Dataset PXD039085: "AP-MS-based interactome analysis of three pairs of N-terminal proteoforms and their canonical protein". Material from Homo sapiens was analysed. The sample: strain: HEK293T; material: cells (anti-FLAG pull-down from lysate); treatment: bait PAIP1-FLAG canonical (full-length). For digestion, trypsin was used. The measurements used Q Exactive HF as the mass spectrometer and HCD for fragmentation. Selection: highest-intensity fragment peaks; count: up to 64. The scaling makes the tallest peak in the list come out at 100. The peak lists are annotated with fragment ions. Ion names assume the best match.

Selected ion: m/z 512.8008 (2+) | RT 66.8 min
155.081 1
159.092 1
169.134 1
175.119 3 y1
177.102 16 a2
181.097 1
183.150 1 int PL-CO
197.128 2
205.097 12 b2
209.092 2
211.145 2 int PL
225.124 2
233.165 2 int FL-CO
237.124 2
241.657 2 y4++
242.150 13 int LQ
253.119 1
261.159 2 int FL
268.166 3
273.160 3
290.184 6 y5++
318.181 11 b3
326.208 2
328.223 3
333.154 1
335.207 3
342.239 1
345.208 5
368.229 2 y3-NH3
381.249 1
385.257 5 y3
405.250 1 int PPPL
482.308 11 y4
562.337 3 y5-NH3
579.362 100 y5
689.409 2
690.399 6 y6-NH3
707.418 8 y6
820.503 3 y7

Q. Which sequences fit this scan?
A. GFLQPPPLR
Probability correct: 0.99
Other candidates: nothing close

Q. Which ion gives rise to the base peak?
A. The peak at m/z 579.362 comes from y5, that is, the last 5 residues (PPPLR), charge 1+.

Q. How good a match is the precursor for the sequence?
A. Computed m/z 512.8006, giving +0.5 ppm error.